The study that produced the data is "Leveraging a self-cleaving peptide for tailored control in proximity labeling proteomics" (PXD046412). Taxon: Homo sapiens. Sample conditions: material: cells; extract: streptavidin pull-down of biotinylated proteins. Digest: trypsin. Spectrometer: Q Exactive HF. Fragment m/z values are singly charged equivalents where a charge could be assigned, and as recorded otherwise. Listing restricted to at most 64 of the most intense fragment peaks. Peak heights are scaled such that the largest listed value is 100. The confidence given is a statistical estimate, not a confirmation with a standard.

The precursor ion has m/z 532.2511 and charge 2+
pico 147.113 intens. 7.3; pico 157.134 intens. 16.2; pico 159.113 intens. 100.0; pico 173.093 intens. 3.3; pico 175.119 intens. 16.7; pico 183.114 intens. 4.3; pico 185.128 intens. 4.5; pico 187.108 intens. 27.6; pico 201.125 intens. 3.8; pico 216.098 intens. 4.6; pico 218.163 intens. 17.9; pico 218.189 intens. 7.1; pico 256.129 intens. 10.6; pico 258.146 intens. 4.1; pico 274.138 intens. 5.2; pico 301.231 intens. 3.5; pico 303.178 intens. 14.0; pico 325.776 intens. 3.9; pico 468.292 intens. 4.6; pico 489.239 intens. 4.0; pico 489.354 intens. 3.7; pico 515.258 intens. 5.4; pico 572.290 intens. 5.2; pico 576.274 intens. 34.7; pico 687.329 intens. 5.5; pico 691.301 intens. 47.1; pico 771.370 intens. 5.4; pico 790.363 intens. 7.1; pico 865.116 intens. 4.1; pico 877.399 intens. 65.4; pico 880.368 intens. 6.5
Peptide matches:
  SVSVDSGEQR: probable
Elemental formula: C41H70N14O19
Error: -6.1 ppm
Cleavages seen: 7 of 9
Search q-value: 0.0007
Protein match: B-cell CLL/lymphoma 9-like protein (BCL9L, Q86UU0)
Protein's organism: Homo sapiens
Neutral mass: 1062.488 Da
Assignments:
m/z 159.113: a2
m/z 175.119: y1
m/z 187.108: b2
m/z 256.129: b3-H2O
m/z 274.138: b3
m/z 303.178: y2
m/z 489.239: y4
m/z 576.274: y5
m/z 691.301: y6
m/z 790.363: y7
m/z 877.399: y8